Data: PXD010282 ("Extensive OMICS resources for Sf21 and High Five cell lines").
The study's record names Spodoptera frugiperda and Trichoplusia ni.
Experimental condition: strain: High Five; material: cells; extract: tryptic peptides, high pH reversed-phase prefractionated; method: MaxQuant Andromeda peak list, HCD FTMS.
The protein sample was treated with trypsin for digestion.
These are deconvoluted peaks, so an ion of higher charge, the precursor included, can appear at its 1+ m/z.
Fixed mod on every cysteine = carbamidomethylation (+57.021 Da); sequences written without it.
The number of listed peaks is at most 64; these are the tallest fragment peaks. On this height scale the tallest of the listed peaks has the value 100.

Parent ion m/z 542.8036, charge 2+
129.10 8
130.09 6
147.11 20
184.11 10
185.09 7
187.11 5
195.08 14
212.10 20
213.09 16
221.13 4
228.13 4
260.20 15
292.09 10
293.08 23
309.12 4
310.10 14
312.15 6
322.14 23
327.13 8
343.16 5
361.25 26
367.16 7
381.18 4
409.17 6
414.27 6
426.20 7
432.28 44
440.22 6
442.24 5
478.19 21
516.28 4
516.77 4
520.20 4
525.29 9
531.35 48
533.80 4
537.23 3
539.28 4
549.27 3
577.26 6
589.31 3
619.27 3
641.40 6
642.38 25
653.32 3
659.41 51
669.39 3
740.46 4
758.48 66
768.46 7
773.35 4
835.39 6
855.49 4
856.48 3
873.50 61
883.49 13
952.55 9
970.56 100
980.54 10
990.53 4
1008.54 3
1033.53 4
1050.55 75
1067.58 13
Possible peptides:
1. NPDVQVATLK | 0.99
Modifications: none | Molecular formula: C47H81N13O16 | Calculated monoisotopic mass: 1083.5924 Da | Matched intensity: 70% | Backbone bonds with an ion: 9 of 9 | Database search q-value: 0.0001
What each peak is:
129.10 8 y1-H2O+
130.09 6 y1-NH3+
147.11 20 y1+
184.11 10 a2+
185.09 7 int. PD-CO
187.11 5 ?
195.08 14 b2-NH3+
212.10 20 b2+
213.09 16 int. PD
221.13 4 ?
228.13 4 int. VQ
260.20 15 y2+
292.09 10 ?
293.08 23 ?
309.12 4 b3-H2O+
310.10 14 b3-NH3+
312.15 6 int. PDV
322.14 23 ?
327.13 8 b3+
343.16 5 int. DVQ
361.25 26 y3+
367.16 7 ?
381.18 4 ?
409.17 6 b4-NH3+
414.27 6 y4-H2O+
426.20 7 b4+
432.28 44 y4+
440.22 6 int. PDVQ
442.24 5 ?
478.19 21 ?
516.28 4 ?
516.77 4 ?
520.20 4 ?
525.29 9 ?
531.35 48 y5+
533.80 4 precursor-H2O++
537.23 3 b5-NH3+
539.28 4 int. PDVQV
549.27 3 ?
577.26 6 ?
589.31 3 ?
619.27 3 ?
641.40 6 y6-H2O+
642.38 25 y6-NH3+
653.32 3 b6+
659.41 51 y6+
669.39 3 ?
740.46 4 y7-H2O+
758.48 66 y7+
768.46 7 ?
773.35 4 ?
835.39 6 ?
855.49 4 y8-H2O+
856.48 3 y8-NH3+
873.50 61 y8+
883.49 13 ?
952.55 9 y9-H2O+
970.56 100 y9+
980.54 10 ?
990.53 4 ?
1008.54 3 ?
1033.53 4 ?
1050.55 75 ?
1067.58 13 ?